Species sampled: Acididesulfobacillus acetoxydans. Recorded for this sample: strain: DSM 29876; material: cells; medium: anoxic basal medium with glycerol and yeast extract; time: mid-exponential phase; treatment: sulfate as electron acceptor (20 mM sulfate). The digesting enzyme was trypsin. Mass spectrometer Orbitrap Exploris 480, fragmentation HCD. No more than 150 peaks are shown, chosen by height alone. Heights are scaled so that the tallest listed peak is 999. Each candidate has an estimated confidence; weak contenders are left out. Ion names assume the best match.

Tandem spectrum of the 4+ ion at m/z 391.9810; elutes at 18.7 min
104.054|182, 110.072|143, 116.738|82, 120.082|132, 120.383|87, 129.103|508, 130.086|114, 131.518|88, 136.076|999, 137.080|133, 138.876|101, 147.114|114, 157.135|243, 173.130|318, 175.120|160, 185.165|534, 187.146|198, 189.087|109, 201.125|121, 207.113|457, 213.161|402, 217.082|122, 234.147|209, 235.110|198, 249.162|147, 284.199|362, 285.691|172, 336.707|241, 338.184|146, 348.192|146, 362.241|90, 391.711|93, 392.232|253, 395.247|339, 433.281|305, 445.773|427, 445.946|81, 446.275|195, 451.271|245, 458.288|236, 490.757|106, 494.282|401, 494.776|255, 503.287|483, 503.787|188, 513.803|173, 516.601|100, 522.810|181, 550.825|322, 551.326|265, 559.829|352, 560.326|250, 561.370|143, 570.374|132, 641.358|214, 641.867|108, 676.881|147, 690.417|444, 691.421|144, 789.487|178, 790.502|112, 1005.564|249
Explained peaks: 129.103 [y1-H2O]; 130.086 [y1-NH3]; 136.076 [imm(Y)]; 137.080 [imm(Y) 13C]; 147.114 [y1]; 173.130 [int TV-CO]; 185.165 [a2]; 189.087 [int DT-CO]; 201.125 [int TV]; 207.113 [int AY-CO]; 213.161 [b2]; 217.082 [int DT]; 234.147 [y2]; 235.110 [int AY]; 284.199 [b3]; 336.707 [y6-H2O++]; 348.192 [int LAY]; 362.241 [y3]; 395.247 [y7++]; 433.281 [y4]; 445.773 [y8++]; 446.275 [y8++ 13C]; 494.282 [y9-H2O++]; 494.776 [y9-NH3++]; 503.287 [y9++]; 503.787 [y9++ 13C]; 550.825 [y10-H2O++]; 551.326 [y10-H2O++ 13C]; 559.829 [y10++]; 560.326 [y10++ 13C]; 561.370 [y5]; 641.358 [y11++]; 676.881 [y12++]; 690.417 [y6]; 691.421 [y6 13C]; 789.487 [y7]; 1005.564 [y9]
Potential peptides:
- VLAYLDTVEKAKSK - 99%
Share of listed intensity explained: 74%
Bond coverage: 12 of 13
Residues whose order the peaks leave open: V1-L2